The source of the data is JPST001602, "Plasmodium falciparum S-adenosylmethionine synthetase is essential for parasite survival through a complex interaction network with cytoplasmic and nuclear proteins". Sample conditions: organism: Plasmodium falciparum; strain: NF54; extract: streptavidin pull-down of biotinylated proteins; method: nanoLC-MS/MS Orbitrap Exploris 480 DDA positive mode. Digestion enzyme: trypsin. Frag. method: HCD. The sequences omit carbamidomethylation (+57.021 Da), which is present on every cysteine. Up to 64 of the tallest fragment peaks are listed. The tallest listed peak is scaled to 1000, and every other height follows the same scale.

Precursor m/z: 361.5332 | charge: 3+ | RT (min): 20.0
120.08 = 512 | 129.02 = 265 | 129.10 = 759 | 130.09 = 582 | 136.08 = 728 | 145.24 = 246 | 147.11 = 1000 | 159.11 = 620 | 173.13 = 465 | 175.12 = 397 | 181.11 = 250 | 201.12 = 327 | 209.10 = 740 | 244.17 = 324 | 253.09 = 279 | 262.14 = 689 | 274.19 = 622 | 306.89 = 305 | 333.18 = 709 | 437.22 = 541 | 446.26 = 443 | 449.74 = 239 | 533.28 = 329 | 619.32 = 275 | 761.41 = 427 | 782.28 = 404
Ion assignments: y1+ 147.11, y2+ 262.14, y3+ 333.18, y4+ 446.26, y7+ 761.41, y8++ 449.74, b4+ 437.22, y1-H2O+ 129.10, y1-NH3+ 130.09, b6-H2O+ 619.32, int LS-CO 173.13, int AH-CO 181.11, int LS 201.12, int AH 209.10, int HD 253.09
Best candidate: IAHDLSLADK (very high)
Formula: C47H79N13O16; Calculated mass: 1081.5768 Da; Mass error: +0.9 ppm; Backbone bonds with an ion: 7 of 9; Measured neutral mass: 1081.578 Da; Specificity: one end was not made by the enzyme